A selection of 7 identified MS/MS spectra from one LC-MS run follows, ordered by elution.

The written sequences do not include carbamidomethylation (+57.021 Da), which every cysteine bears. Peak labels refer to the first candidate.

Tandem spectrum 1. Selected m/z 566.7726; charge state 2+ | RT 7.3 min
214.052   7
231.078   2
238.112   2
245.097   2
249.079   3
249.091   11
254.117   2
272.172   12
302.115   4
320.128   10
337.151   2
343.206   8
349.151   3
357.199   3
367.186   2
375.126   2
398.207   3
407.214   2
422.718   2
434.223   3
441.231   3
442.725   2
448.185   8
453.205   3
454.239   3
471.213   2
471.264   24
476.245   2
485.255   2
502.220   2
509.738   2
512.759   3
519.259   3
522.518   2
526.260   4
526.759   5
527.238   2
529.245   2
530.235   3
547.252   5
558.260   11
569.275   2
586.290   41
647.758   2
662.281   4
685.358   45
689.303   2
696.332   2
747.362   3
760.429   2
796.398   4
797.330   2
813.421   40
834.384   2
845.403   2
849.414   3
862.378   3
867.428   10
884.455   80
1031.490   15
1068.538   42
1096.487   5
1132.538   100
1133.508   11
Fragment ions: precursor 1132.538 | y8 884.455 | y6 685.358 | y5 586.290 | y7 813.421 | y4 471.264 | y9 1031.490 | y2 272.172 | precursor-NH3++ 558.260 | b2 249.091 | y8-NH3 867.428 | b3 320.128 | y3 343.206 | b4 448.185 | b5 547.252 | y7-NH3 796.398 | b6 662.281 | b3-H2O 302.115 | y7-H2O++ 398.207 | y4-NH3 454.239 | a5 519.259 | y8-NH3++ 434.223 | b5-NH3 530.235 | y7++ 407.214 | y5-NH3 569.275 | b5-H2O 529.245 | y8++ 442.725 | b2-H2O 231.078
Match: TM[Oxidation]AQVDQAPR
Confidence: firm
Could also be: none
PTMs: oxidation on M2
Error: -3.2 ppm
Cleavages seen: 8 of 9
Taxon: Akkermansia muciniphila

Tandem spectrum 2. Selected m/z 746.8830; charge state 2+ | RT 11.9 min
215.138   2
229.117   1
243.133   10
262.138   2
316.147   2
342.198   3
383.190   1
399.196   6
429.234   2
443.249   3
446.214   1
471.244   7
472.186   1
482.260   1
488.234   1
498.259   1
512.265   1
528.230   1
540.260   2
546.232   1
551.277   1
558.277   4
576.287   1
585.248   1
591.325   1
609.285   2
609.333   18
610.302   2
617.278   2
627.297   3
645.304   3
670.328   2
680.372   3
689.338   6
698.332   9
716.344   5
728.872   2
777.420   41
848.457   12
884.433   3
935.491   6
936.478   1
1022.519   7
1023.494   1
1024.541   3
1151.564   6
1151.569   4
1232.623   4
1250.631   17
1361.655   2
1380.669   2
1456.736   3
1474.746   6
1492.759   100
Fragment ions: precursor 1492.759 | y7 777.420 | y5 609.333 | y12 1250.631 | y8 848.457 | b2 243.133 | b7-H2O 698.332 | b4 471.244 | y10 1022.519 | y9 935.491 | y3 399.196 | b7 716.344 | y12-H2O 1232.623 | y11 1151.569 | b5 558.277 | b6-H2O 627.297 | b6 645.304 | b3 342.198 | a4 443.249 | y6 680.372 | b9 884.433 | VES internal 316.147 | b5-H2O 540.260 | y2 262.138 | a2 215.138 | y13-H2O 1361.655 | EV internal 229.117 | y5-H2O 591.325 | y11++ 576.287
Match: LEVESSAPAPLHDK
Confidence: firm
Could also be: none
PTMs: none
Error: -3.7 ppm
Cleavages seen: 10 of 13
Taxon: Akkermansia muciniphila

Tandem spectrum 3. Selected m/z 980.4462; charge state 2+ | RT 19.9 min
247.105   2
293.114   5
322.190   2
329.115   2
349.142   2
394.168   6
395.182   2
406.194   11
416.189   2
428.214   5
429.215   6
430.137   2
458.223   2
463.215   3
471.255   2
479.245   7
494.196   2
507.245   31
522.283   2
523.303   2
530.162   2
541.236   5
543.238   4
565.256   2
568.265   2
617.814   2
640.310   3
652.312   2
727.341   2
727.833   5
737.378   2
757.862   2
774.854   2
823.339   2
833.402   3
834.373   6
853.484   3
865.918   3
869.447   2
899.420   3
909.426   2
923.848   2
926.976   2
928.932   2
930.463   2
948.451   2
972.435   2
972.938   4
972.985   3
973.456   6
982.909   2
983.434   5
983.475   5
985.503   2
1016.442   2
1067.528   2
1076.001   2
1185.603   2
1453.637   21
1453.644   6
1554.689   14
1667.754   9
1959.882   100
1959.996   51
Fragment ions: precursor 1959.882 | b4 507.245 | y13 1554.689 | b3 406.194 | y14 1667.754 | a4 479.245 | y12 1453.644 | y3 394.168 | b2 293.114 | y4 541.236 | y5 640.310 | y7 899.420
Match: YELTPDQVDCVVFCSK
Confidence: good
Could also be: none
PTMs: only the fixed ones
Error: +1.2 ppm
Cleavages seen: 7 of 15
Taxon: Akkermansia muciniphila

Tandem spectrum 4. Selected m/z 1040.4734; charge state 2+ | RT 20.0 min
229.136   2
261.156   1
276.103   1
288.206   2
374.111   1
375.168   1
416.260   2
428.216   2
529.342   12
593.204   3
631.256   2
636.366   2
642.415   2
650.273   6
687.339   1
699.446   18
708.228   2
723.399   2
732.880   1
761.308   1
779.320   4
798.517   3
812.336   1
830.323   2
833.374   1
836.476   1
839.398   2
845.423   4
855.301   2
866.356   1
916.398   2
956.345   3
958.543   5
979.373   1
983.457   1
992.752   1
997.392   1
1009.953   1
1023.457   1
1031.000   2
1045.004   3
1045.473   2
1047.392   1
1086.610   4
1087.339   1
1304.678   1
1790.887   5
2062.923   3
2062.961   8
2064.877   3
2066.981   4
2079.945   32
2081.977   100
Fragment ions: b5 593.204 | b8 956.345 | y6 723.399 | y5 636.366 | b7 855.301 | b6 708.228 | y7 836.476 | y2 261.156
Match: DCLGM[Oxidation]DFTGGSSISYLVNK
Confidence: good
Could also be: none
PTMs: oxidation on M5
Error: +1.6 ppm
Cleavages seen: 8 of 18
Taxon: Akkermansia muciniphila

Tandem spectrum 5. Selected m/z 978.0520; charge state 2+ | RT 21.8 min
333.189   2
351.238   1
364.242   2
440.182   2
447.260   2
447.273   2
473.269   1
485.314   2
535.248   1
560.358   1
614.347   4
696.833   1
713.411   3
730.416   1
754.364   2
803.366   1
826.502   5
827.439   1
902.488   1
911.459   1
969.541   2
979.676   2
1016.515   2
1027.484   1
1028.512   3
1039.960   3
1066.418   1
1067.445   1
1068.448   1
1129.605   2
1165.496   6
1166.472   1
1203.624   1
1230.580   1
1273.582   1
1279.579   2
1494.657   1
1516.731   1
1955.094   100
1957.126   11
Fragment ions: precursor 1955.094 | b8 826.502 | b6 614.347 | b7 713.411 | y2 333.189 | y10 1129.605 | precursor-NH3++ 969.541 | y9 1016.515 | y7-NH3 827.439 | y6 730.416
Match: KAETAIVLLDGNGNIIWK
Confidence: good
Could also be: none
PTMs: none
Error: +0.4 ppm
Cleavages seen: 6 of 17
Taxon: Akkermansia muciniphila

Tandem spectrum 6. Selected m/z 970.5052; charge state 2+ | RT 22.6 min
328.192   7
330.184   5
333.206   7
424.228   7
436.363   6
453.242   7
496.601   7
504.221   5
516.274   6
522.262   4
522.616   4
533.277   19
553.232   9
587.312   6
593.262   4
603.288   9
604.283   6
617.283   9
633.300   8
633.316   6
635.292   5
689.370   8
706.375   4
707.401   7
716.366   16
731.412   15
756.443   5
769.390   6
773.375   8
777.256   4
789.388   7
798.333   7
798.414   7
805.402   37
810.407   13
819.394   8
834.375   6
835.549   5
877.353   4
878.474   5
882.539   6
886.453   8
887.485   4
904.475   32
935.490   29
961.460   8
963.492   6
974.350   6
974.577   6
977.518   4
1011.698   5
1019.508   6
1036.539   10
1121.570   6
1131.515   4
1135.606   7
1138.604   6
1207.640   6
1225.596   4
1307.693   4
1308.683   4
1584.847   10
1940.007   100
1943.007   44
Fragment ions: precursor 1940.007 | b8 805.402 | b9 904.475 | y9 935.490 | b7-H2O 716.366 | y7 731.412 | y10 1036.539 | b9-H2O 886.453 | b3 328.192 | y11 1135.606 | y16-NH3++ 798.414 | b6 633.316 | y15-H2O++ 769.390 | y10-NH3 1019.508 | y8 878.474 | y13 1307.693
Match: IVDGFTTAVTGFDGATVLR
Confidence: good
Could also be: none
PTMs: none
Error: -4.8 ppm
Cleavages seen: 7 of 18
Taxon: Akkermansia muciniphila

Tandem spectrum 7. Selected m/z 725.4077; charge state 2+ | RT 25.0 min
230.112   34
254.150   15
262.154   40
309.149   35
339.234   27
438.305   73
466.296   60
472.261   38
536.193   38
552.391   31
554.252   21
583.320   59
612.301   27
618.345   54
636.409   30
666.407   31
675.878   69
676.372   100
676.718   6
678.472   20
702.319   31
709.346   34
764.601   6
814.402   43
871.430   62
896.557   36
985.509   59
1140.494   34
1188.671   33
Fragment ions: a5 438.305 | y12++ 675.878 | y7 871.430 | b5 466.296 | y11-H2O++ 618.345 | y6 814.402 | y2 262.154 | b9 896.557 | b11 1188.671 | b7 636.409 | y4 554.252
Match: VPLGVIGFIYESR
Confidence: firm
Could also be: none
PTMs: none
Error: -1.3 ppm
Cleavages seen: 6 of 12
Taxon: Akkermansia muciniphila

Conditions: Species: Akkermansia muciniphila ATCC BAA-835. Sample details: strain: ATCC BAA-835; treatment: monoculture; medium: BHI base medium; material: cell pellet; time: 24 h. The proteins had been digested by trypsin. These spectra were measured on timsTOF Pro.